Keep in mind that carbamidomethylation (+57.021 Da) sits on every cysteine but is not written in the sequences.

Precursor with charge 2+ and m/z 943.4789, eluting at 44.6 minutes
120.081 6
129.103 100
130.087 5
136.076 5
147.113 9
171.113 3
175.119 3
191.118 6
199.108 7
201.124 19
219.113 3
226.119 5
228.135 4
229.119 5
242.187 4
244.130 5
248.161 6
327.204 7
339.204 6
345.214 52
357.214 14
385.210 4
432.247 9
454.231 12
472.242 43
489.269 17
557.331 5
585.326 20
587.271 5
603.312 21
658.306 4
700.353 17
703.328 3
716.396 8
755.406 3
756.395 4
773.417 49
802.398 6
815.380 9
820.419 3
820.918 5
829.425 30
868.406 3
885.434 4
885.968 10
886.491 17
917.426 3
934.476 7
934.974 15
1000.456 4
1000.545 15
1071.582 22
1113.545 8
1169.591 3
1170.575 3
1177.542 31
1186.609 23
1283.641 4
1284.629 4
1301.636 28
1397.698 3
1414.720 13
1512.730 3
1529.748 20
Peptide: DLKDLDDANIGLNGSPTK (confidence 99%)
Modifications: none
Formula: C79H132N22O31
Share of listed intensity explained: 86%
Cleavages seen: 17 of 17
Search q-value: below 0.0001
Precursor neutral mass: 1884.943 Da
Labelled peaks:
120.081 6 ?
129.103 100 y1-H2O
130.087 5 y1-NH3
136.076 5 ?
147.113 9 y1
171.113 3 int IG
175.119 3 ?
191.118 6 ?
199.108 7 int PT
201.124 19 a2
219.113 3 ?
226.119 5 ?
228.135 4 int NI
229.119 5 b2
242.187 4 int LK
244.130 5 int KD
248.161 6 y2
327.204 7 y3-H2O
339.204 6 b3-H2O
345.214 52 y3
357.214 14 b3
385.210 4 ?
432.247 9 y4
454.231 12 b4-H2O
472.242 43 b4
489.269 17 y5
557.331 5 a5
585.326 20 b5
587.271 5 ?
603.312 21 y6
658.306 4 ?
700.353 17 b6
703.328 3 ?
716.396 8 y7
755.406 3 y8-H2O
756.395 4 y8-NH3
773.417 49 y8
802.398 6 ?
815.380 9 b7
820.419 3 y16-H2O(2+)
820.918 5 y16-NH3(2+)
829.425 30 y16(2+)
868.406 3 b8-H2O
885.434 4 ?
885.968 10 y17(2+)
886.491 17 ?
917.426 3 ?
934.476 7 precursor-H2O(2+)
934.974 15 precursor-NH3(2+)
1000.456 4 b9
1000.545 15 y10
1071.582 22 y11
1113.545 8 b10
1169.591 3 y12-NH3
1170.575 3 b11
1177.542 31 ?
1186.609 23 y12
1283.641 4 b12
1284.629 4 ?
1301.636 28 y13
1397.698 3 b13
1414.720 13 y14
1512.730 3 y15-NH3
1529.748 20 y15

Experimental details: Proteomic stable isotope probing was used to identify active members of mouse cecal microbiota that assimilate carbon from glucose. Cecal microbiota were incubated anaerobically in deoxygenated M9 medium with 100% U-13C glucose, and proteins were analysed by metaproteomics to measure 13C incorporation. Conditions of this sample: organism: mouse cecal microbiota; treatment: 100% U-13C glucose labelling; medium: deoxygenated M9 medium with 0.3 g/L sodium thioglycolate; setting: anaerobic incubation. Protease for the digest: trypsin. The measurements used Orbitrap Fusion Lumos as the mass spectrometer and HCD for fragmentation.